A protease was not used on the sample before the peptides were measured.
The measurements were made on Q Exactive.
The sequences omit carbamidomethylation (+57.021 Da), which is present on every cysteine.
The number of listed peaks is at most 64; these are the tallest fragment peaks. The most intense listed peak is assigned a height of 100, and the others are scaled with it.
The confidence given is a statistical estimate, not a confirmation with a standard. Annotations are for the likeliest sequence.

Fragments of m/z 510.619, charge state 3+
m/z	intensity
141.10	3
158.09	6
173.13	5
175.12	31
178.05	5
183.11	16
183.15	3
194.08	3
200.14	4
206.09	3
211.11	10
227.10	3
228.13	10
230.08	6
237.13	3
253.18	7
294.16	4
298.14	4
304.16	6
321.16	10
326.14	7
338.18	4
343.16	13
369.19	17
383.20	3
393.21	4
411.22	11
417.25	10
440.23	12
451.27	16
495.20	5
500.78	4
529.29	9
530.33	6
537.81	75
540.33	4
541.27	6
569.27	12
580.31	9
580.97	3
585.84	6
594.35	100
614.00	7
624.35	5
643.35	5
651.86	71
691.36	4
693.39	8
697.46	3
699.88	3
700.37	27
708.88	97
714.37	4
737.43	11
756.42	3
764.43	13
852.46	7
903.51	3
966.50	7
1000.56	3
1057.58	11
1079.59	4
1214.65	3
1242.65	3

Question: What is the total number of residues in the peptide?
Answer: It has 13 residues.

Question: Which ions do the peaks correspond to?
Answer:
mz,ion
594.35,y10^2
708.88,y12^2
537.81,y9^2
651.86,y11^2
175.12,y1
700.37,y12-NH3^2
451.27,y3
764.43,y6
343.16,b3
1057.58,y9-NH3
228.13,b2
321.16,y2-NH3
211.11,b2-NH3
580.31,y4
529.29,y9-NH3^2
693.39,y5
326.14,b3-NH3
158.09,y1-NH3
585.84,y10-NH3^2
230.08,internal-ND
643.35,y11-NH3^2
1079.59,b10
338.18,y2
500.78,y8-NH3^2
200.14,a2
1000.56,y8-NH3
903.51,y7-NH3
699.88,y12-H2O^2

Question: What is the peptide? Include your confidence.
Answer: LNDLGPRALEIYR [99%]